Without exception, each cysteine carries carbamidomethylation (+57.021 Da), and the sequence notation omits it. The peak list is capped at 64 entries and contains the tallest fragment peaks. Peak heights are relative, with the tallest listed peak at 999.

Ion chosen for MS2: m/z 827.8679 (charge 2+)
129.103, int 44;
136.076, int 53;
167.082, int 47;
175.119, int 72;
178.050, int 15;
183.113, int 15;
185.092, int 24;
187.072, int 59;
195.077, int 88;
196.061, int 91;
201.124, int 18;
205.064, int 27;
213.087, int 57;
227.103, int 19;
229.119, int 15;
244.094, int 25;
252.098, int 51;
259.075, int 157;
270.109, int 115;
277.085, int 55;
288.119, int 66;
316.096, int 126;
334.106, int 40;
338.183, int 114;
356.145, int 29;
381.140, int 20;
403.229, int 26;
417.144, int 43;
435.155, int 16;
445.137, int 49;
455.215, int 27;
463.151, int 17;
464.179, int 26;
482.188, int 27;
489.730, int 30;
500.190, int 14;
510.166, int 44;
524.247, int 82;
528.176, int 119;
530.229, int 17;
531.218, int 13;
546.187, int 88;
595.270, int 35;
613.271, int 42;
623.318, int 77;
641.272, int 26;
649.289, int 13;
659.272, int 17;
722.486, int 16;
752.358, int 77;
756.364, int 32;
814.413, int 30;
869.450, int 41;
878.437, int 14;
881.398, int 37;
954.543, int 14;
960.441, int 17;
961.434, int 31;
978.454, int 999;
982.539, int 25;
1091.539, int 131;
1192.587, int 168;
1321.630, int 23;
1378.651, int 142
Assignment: EM(+15.99)GETLPEEVGEYR (very high, 99%)
PTMs: oxidation on M2; Chemical formula: C69H107N17O28S; Share of listed intensity explained: 75%; Backbone bonds with an ion: 11 of 13; Neutral mass: 1653.721 Da
Assigned peaks:
- immonium Y, 136.08
- y1, 175.12
- internal GE, 187.07
- internal EV-CO, 201.12
- internal M(+15.99)G, 205.06
- b2-CH4SO, 213.09
- internal PE, 227.10
- internal EV, 229.12
- b2-H2O, 259.08
- b3-CH4SO, 270.11
- b2, 277.09
- internal GET, 288.12
- b3-H2O, 316.10
- b3, 334.11
- y2, 338.18
- internal PEE, 356.15
- a4, 435.16
- b4-H2O, 445.14
- internal PEEV, 455.22
- b4, 463.15
- y8++, 489.73
- y4, 524.25
- b5-H2O, 546.19
- y5, 623.32
- internal PEEVGE, 641.27
- b6-H2O, 659.27
- y6, 752.36
- y7, 881.40
- y8-H2O, 960.44
- y8-NH3, 961.43
- y8, 978.45
- y9, 1091.54
- y10, 1192.59
- y11, 1321.63
- y12, 1378.65

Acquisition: Recorded for this sample: organism: Mus musculus; material: G1E-ΔEnh cells, anti-HA pulldown. Instrument used: Q Exactive.